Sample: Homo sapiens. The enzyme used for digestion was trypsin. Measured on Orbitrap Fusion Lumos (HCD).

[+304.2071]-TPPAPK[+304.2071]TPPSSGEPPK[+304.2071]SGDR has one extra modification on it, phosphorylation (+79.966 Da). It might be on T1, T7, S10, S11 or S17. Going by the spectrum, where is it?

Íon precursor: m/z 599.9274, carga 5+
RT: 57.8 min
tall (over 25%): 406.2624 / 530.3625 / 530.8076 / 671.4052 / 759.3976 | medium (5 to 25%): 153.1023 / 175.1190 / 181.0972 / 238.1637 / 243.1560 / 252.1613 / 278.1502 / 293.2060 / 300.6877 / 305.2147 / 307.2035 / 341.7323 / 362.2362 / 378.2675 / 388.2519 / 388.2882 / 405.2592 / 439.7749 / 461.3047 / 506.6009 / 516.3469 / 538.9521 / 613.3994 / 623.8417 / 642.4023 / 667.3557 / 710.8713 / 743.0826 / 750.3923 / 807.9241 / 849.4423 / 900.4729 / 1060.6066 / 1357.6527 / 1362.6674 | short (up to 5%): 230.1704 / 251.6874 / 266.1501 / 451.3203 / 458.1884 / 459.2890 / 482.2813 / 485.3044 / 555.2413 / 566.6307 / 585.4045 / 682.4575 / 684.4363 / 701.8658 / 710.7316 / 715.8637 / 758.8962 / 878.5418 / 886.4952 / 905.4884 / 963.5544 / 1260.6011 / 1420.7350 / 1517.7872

Take y13+++ at 538.9521, y11++ at 710.8713 and y12++ at 759.3976: this evidence fits T7 and not S10. The fragment evidence, y10++ at 667.3557, y11++ at 710.8713 and y12++ at 759.3976, agrees with T7 but not with S11. The ions b1 at 406.2624 and b4 at 671.4052 fit T7 and not T1. T7 is the modified position, so the peptide reads [+304.2071]-TPPAPK[+304.2071]T[+79.9663]PPSSGEPPK[+304.2071]SGDR.

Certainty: firm
Fragment annotation: 175.1190 (y1), 266.1501 (int. PPA), 305.2147 (whole tag), 378.2675 (a1), 406.2624 (b1), 458.1884 (int. PSSGE), 482.2813 (y6++), 485.3044 (b2-H2O), 506.6009 (y12+++), 530.3625 (int. PK[+304.2071]), 530.8076 (y7++), 538.9521 (y13+++), 555.2413 (int. PPSSGE), 623.8417 (y9++), 642.4023 (b7-H3PO4++), 667.3557 (y10++), 671.4052 (b4), 701.8658 (y11-H2O++), 710.8713 (y11++), 750.3923 (y12-H2O++), 759.3976 (y12++), 807.9241 (y13++), 849.4423 (y14-H3PO4++), 886.4952 (int. PPK[+304.2071]SGD), 963.5544 (y6), 1060.6066 (y7), 1420.7350 (y11), 1517.7872 (y12)